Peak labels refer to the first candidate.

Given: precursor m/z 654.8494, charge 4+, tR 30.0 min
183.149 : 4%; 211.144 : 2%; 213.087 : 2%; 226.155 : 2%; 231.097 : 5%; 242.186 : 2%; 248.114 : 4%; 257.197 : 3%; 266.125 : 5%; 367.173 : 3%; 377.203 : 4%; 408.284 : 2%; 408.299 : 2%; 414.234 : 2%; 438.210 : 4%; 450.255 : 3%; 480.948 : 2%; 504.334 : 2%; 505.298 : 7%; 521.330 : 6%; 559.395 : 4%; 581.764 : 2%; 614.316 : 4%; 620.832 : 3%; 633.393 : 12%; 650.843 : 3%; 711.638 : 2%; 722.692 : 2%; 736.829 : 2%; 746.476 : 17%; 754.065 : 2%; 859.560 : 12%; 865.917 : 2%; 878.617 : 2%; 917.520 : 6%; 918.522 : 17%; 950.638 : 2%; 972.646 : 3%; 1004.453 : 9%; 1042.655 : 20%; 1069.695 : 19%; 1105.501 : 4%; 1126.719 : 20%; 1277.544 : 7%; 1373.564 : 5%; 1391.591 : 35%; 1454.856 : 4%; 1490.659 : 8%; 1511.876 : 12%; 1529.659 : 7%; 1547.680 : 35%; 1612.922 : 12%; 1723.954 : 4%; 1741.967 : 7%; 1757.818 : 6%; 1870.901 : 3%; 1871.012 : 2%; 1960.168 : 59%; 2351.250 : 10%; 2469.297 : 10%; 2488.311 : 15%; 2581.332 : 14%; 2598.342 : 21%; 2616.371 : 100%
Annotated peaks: y3 at 377.20, y4 at 505.30, y5 at 633.39, y6 at 746.48, y7 at 859.56, y8 at 972.65, y9 at 1069.70, y10 at 1126.72, y13 at 1454.86, y14 at 1511.88, y15 at 1612.92, y16 at 1741.97, y17 at 1871.01, y21 at 2351.25, y22 at 2488.31, b3 at 266.13, b4 at 367.17, b8++ at 438.21, b9 at 1004.45, b10 at 1105.50, b11++ at 581.76, b12 at 1277.54, b13 at 1391.59, b14 at 1490.66, b15 at 1547.68, b17 at 1757.82, b18 at 1870.90, y2-H2O at 231.10, y16-H2O at 1723.95, b3-H2O at 248.11, b6-H2O at 614.32, b14-H2O++ at 736.83, b15-H2O at 1529.66, precursor at 2616.37, internal PL-CO at 183.15, internal PL at 211.14, internal IK at 242.19, internal KK at 257.20
Ranked matches:
1. GAHTKHNEETGDNVGPLIIKKKET (0.99)
Mods: none; Chemical formula: C112H186N34O38; Precursor error: +0.7 ppm; Protein match: CDGSH iron-sulfur domain-containing protein 1 (CISD1, Q9NZ45); Location: 85-108; Organism: Homo sapiens; Order taken from the database: G1-A2, K5-N7, K22-T24

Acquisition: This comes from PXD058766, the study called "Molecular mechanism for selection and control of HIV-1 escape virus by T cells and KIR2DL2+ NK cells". The study's record names Homo sapiens and Human immunodeficiency virus 1. Conditions of this sample: strain: CD4.221-C*12:02; material: B lymphoblastoid cells; treatment: HIV-1 NL4-3 PolV472A infection; genotype: virus Pol V472A mutant; time: 3 days post infection; extract: HLA class I peptides (W6/32 immunoprecipitation); fraction: odd fraction pool. The analysis was done without digesting the sample with a protease. For these measurements the instrument was Q Exactive HF.